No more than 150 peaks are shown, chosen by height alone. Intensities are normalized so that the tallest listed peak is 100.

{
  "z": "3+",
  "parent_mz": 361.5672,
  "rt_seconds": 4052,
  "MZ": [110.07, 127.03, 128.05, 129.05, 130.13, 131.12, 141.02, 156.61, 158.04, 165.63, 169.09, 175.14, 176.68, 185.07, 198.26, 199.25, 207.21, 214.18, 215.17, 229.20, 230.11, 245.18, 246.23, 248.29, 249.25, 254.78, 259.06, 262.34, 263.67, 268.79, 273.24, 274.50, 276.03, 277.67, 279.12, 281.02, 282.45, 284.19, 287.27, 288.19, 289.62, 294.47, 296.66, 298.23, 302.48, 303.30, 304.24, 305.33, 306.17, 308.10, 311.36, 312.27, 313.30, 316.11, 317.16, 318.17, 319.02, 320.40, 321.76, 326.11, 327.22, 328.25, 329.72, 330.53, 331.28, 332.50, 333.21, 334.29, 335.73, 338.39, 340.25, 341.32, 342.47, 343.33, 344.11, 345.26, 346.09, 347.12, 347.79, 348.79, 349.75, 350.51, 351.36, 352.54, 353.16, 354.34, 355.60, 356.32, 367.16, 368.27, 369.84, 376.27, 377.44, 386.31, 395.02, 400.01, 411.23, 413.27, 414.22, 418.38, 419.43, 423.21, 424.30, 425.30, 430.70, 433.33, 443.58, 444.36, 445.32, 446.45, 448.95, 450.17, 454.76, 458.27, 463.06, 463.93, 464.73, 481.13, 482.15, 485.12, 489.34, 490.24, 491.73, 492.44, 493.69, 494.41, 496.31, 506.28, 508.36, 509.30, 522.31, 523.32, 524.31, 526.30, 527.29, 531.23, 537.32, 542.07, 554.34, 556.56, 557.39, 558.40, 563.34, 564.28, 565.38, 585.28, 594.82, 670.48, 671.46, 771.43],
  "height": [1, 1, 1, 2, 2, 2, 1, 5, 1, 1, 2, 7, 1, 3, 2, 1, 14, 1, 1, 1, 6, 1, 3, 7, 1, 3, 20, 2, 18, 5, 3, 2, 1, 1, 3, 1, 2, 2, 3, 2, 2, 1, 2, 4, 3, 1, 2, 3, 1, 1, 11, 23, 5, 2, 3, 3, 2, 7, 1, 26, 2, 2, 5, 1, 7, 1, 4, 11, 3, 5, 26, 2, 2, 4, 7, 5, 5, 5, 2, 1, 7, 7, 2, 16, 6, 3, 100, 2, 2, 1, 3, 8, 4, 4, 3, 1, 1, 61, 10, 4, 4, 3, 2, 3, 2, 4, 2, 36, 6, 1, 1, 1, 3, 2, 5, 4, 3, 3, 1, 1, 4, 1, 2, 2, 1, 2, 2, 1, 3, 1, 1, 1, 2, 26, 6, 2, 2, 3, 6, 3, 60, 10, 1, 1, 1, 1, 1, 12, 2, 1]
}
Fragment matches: y1 (175.14), y3 2+ (207.21), y4 2+ (263.67), y5-H2O 2+ (311.36), y2 (312.27), b1 (331.28), p-H2O 3+ (355.60), y3 (413.27), y3 isotope (414.22), b2 (444.36), b2 isotope (445.32), y4 (526.30), y4 isotope (527.29), b3 (557.39), b3 isotope (558.40), b4 (670.48), b4 isotope (671.46)
Candidates:
1) [TMT6plex]-TLLLTHR [favoured, 80%]
2) [TMT6plex]-TILLTHR [outside chance, 15%]
Measured neutral mass: 1081.680 Da

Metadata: Material from Mus musculus was analysed. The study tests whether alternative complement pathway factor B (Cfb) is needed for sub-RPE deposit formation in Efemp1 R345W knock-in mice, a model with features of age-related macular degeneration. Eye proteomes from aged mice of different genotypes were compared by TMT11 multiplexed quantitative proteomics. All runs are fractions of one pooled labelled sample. The enzyme used for digestion was trypsin. The measurements used Orbitrap Fusion Lumos as the mass spectrometer and CID for fragmentation. The fragment scans are low resolution (about ±0.5 m/z).